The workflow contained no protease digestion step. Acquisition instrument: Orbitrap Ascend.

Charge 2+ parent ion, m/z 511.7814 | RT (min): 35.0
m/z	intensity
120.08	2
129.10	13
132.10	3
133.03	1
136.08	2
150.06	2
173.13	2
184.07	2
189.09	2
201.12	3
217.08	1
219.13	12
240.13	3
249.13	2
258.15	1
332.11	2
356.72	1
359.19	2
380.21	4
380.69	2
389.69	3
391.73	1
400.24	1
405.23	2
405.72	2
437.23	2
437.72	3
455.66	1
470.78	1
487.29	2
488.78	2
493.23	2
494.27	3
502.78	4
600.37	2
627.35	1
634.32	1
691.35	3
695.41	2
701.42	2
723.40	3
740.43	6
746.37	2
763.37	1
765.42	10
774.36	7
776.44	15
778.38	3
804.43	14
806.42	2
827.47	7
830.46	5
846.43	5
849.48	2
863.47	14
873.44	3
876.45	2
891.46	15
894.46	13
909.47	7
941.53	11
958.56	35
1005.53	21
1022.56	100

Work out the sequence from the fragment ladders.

Neutral mass 1021.548 Da (precursor m/z 511.7814, 2+).

For the y series, read from the C-terminus and start from water plus a proton (19.018):
y1 132.10: +113.08 = L/I
y2 219.13: +87.03 = S
y 765.42: +546.29 = unidentified residues
y 894.46: +129.04 = E
How far from the last y ion to MH+? 128.10 = K

b series, reading in from the N-terminus, initial value a proton (1.007):
b2 258.15: +257.14 = a mass that would fit E + K, or R + T
b3 359.19: +101.04 = T
b4 487.29: +128.10 = K
b6 691.35: +204.06 = a mass that would fit C + T, or G + M(+15.99)
b7 804.43: +113.08 = L/I
b8 891.46: +87.03 = S
Beyond the last b ion, up to the whole peptide (MH+, less water): 113.08 = L/I

Reading, N- to C-terminus: KETK[204.06 Da]LSL (unresolved stretches are given as masses). Any L could be I.

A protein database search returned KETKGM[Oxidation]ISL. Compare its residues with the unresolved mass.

GM[Oxidation] weighs 204.057, for the gap of 204.06.
The whole peptide comes to 1021.548 Da, against 1021.548 measured.

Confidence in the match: 95%
Lower-ranked matches: KETKM[Oxidation]GISL (5%)
Marked peaks (best match):
- y1, 132.10
- y2, 219.13
- y7, 765.42
- y8, 894.46
- b2, 258.15
- b3, 359.19
- b4, 487.29
- b6, 691.35
- b7, 804.43
- b8, 891.46
- y2-H2O, 201.12
- y6-CH4SO, 600.37
- y7-CH4SO, 701.42
- y8-CH4SO, 830.46
- y8-H2O, 876.45
- b2-H2O, 240.13
- b6-CH4SO, 627.35
- b7-CH4SO, 740.43
- b8-H2O²⁺, 437.23
- b8-NH3²⁺, 437.72
- a7, 776.44
- a8, 863.47
- prec-H2O²⁺, 502.78
- prec, 1022.56